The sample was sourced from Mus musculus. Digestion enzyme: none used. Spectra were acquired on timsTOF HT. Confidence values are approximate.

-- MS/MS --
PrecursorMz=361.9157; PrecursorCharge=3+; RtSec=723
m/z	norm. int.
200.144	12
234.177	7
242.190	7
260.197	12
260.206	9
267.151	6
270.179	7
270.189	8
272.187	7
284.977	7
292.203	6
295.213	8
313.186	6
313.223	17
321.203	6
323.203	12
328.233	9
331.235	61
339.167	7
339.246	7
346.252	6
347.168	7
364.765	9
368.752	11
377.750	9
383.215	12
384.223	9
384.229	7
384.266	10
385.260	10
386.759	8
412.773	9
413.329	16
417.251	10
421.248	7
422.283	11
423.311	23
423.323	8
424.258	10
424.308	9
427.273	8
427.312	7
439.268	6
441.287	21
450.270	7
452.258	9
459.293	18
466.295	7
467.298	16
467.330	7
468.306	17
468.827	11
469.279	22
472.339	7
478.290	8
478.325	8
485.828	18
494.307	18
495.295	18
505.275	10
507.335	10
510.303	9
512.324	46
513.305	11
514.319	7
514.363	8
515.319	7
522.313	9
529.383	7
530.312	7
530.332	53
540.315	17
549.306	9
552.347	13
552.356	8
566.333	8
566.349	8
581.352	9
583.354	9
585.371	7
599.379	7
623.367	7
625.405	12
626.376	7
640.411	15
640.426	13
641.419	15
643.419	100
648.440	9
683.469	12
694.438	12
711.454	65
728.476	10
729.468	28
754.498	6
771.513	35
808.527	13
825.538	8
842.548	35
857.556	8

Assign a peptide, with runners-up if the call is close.
LKAKLAQAKL
Assignment confidence: near certain

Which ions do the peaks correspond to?
b2 242.190
y2 260.197
b3-H2O 295.213
internal LAQ 313.186
b3 313.223
internal KAK 328.233
y3 331.235
y7-NH3++ 377.750
internal LAQA 384.223
b8++ 412.773
b4-H2O 423.311
y4 459.293
b9-NH3++ 468.306
y9++ 485.828
y5-NH3 513.305
y5 530.332
y6 643.419
y7 771.513
y8 842.548

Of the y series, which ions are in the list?
y2, y3, y4, y5, y6, y7, y8 and y9.

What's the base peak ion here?
That's y6 at m/z 643.419, in other words the last 6 residues (LAQAKL), charge 1+.

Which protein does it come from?
Isocitrate dehydrogenase [NADP] cytoplasmic (Idh1, O88844), residues 405 to 414.

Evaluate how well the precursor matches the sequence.
Theoretical m/z = 361.9131, thus error = +7.1 ppm.